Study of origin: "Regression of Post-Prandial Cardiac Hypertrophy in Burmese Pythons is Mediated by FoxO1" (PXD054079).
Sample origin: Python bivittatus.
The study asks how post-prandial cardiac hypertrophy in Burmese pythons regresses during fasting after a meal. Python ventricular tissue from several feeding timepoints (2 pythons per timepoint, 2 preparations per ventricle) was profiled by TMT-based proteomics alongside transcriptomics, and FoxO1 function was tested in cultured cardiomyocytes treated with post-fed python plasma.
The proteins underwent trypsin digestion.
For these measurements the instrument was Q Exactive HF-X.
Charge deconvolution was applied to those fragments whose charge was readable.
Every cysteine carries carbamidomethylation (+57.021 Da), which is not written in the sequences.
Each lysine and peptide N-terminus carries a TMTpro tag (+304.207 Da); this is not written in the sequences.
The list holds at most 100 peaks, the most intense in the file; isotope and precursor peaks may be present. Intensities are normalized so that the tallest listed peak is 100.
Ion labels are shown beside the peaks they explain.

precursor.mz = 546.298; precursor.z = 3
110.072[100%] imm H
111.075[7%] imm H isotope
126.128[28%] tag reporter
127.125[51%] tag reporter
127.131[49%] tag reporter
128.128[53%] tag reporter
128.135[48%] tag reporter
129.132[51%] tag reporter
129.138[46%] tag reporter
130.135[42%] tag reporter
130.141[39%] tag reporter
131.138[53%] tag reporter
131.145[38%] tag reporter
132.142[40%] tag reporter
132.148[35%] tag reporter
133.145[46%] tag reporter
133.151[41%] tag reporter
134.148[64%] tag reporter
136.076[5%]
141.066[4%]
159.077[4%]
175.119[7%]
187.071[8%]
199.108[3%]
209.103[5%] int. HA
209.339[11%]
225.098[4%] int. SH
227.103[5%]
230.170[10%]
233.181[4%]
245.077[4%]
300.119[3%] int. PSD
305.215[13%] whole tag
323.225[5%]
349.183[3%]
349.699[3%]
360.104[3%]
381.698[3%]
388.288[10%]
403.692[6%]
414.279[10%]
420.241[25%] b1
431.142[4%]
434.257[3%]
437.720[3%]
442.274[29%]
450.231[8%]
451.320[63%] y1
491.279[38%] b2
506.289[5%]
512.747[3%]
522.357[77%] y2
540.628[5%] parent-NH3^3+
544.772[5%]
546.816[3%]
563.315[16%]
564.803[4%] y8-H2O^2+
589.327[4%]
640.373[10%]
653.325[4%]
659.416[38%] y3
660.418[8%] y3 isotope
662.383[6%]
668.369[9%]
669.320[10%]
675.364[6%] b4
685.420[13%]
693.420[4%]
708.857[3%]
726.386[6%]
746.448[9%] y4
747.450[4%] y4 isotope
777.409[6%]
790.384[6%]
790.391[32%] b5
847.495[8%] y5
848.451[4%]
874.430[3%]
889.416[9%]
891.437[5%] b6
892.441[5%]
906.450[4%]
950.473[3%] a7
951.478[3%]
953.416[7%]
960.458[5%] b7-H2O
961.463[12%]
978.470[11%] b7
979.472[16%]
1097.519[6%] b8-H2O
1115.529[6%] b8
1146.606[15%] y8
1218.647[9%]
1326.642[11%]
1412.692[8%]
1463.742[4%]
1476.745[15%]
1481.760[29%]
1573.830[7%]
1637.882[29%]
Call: DAPSDTSHAK - secure
PTMs: only the fixed ones
Molecular formula: C57[13C]14H115N15[15N]4O24
Monoisotopic mass: 1635.8713 Da
Backbone bonds with an ion: 8 of 9
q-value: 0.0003
From protein: LOW QUALITY PROTEIN: coiled-coil domain-containing protein 141 (CCDC141, A0A9F2N2T5)
Protein's organism: Python bivittatus
Precursor neutral mass: 1635.872 Da